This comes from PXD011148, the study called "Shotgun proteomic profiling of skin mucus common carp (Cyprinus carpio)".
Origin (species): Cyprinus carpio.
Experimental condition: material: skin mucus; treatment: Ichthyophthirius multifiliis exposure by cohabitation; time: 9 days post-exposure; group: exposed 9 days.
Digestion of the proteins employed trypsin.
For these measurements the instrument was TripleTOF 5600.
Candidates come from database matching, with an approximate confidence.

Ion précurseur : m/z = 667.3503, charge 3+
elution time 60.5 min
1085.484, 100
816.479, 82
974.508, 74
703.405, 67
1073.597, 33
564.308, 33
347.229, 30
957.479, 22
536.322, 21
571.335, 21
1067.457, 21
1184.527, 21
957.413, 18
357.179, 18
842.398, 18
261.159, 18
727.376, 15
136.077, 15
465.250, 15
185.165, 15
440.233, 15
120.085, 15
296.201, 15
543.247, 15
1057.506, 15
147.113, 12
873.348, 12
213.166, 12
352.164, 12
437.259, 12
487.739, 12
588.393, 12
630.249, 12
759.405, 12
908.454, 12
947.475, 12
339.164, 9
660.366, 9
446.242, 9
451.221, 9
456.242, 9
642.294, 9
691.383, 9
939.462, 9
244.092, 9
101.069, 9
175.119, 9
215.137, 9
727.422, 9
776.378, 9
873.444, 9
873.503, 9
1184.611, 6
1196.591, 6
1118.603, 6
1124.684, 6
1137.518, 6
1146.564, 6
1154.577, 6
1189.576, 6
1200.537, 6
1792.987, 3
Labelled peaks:
y_1	147.11
y_3	347.23
y_6	703.41
y_7	816.48
b_4	465.25
b_5	564.31
b_6	727.38
b_7	842.40
b_8	957.41
b_9	1085.48
b_9^2+	543.25
y_5-NH3	571.34
y_13-H2O^2+	759.41
a_2	185.17
int LT	215.14
int DQ	244.09
int DQVI	456.24
imm. Q	101.07
imm. Y	136.08
Top candidate: LVDHVYDDQVIDQLTVK [99%]
Mods: none | Molecular formula: C89H142N22O30 | Intensity explained: 47% | Bond coverage: 10 of 16 | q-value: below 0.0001 | Observed mass: 1999.029 Da | Residues whose order the peaks leave open: L1-H4, D12-L14, T15-V16